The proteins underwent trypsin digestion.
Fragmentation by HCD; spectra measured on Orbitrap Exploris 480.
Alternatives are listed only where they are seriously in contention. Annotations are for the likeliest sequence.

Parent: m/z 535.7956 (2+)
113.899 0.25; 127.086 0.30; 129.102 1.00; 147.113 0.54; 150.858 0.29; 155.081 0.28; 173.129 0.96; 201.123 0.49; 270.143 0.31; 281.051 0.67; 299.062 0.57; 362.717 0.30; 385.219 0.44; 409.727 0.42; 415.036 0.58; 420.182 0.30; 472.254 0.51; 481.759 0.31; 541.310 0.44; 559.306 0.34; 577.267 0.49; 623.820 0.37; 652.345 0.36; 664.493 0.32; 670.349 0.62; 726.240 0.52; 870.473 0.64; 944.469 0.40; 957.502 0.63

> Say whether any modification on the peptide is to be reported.
No, none.

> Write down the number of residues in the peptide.
Peptide length = 10 residues.

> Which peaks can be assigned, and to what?
y(1) (147.113); y(3) (385.219); y(5) (541.310); y(6) (670.349); y(8) (870.473); y(9) (957.502); b(2) (201.123); y(1)-H2O (129.102); y(6)-H2O (652.345); b(3)-H2O (270.143); a(2) (173.129)

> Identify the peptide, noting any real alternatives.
{"LSSLEGVHTK": "confident, 99%"}